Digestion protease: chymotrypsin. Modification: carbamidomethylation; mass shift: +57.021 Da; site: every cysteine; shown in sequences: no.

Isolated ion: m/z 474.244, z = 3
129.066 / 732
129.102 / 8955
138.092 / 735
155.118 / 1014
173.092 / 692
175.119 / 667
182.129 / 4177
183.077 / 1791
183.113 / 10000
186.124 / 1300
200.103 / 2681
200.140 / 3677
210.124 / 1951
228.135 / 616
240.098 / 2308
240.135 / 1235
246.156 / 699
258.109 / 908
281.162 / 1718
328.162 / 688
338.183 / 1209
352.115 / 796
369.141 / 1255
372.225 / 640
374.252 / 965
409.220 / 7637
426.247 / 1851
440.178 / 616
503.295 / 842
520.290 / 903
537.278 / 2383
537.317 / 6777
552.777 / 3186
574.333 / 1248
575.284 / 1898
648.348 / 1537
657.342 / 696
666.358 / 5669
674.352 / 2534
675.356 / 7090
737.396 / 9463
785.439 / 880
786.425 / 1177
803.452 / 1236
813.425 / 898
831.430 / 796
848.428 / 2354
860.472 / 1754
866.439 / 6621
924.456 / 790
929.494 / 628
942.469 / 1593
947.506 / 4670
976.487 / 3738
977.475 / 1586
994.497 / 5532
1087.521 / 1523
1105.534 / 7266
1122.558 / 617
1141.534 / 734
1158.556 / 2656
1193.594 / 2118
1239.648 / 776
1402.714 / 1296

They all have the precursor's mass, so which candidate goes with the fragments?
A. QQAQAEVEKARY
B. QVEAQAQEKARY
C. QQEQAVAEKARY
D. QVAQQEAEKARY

D fits best. b and y ions with a match: 6 for A, 7 for B, 6 for C and 11 for D.

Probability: 99%
Ions assigned: 200.103: internal AQ, 200.140: a2, 210.124: b2-H2O, 228.135: b2, 240.098: internal QE-H2O, 258.109: internal QE, 281.162: b3-H2O, 328.162: internal AQQ, 338.183: y2, 409.220: y3, 520.290: y4-NH3, 537.278: b5-H2O, 537.317: y4, 552.777: y9-H2O++, 648.348: y5-H2O, 666.358: y5, 737.396: y6, 848.428: y7-H2O, 866.439: y7, 976.487: y8-H2O, 977.475: y8-NH3, 994.497: y8, 1105.534: y9-NH3, 1122.558: y9, 1193.594: y10, 1239.648: b11